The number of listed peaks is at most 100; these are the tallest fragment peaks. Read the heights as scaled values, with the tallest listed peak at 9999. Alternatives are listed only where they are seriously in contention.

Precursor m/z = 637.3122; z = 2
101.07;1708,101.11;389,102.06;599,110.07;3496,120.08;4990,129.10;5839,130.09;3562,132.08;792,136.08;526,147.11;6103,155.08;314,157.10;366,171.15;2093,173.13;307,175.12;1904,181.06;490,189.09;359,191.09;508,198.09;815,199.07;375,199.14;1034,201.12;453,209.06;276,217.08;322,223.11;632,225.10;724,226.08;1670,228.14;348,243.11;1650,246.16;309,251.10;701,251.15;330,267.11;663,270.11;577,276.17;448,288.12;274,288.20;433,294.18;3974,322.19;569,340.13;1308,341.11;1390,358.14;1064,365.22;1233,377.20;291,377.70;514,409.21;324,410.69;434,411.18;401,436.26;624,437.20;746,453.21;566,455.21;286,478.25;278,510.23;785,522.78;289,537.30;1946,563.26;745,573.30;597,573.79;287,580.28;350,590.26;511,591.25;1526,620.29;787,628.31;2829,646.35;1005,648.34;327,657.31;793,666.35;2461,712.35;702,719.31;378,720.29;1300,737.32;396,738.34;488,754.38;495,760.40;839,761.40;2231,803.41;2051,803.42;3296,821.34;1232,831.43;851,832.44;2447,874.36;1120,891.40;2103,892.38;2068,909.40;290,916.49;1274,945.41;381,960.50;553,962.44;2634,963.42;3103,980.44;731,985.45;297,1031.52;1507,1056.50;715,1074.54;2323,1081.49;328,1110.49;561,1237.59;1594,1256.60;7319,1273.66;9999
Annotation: {"y1": 147.11, "y2": 294.18, "y3": 365.22, "y4": 436.26, "y5": 537.30, "y6": 666.35, "y7": 803.41, "y8": 916.49, "y9": 1031.52, "b2": 243.11, "b3": 358.14, "b6": 737.32, "b8^2": 455.21, "b9": 980.44, "y1-H2O": 129.10, "y1-NH3": 130.09, "y2-H2O": 276.17, "y6-H2O": 648.34, "b2-H2O": 225.10, "b2-NH3": 226.08, "b3-H2O": 340.13, "b3-NH3": 341.11, "b4-H2O": 453.21, "b5-NH3": 591.25, "b6-H2O": 719.31, "b6-NH3": 720.29, "b7-NH3": 821.34, "b7-H2O^2": 410.69, "b7-NH3^2": 411.18, "b8-H2O": 891.40, "b8-NH3": 892.38, "b9-H2O": 962.44, "b9-NH3": 963.42, "b10-NH3": 1110.49, "a1": 101.07, "prec-H2O^2": 628.31, "internal LH": 251.15, "internal HE": 267.11, "Imm-K": 101.11, "Imm-E": 102.06, "Imm-H": 110.07, "Imm-F": 120.08}
Best hit: QNDLHETAAFK (almost certain, 99%)
Modified residues: none; Calculated mass: 1272.6099 Da; Protein match: Actinorhodin polyketide putative beta-ketoacyl synthase 1 (SRIMR7_02395, A0ABY3YSM3); Organism: Streptomyces rimosus; Observed mass: 1272.610 Da

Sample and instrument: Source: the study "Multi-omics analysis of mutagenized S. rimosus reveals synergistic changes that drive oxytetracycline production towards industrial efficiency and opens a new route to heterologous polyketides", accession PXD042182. Origin (species): Streptomyces rimosus subsp. rimosus. Sample details: material: cells. Proteins were subjected to digestion with trypsin. The peptides were measured on Q Exactive HF. Note that fragments of known charge are reported as if singly charged.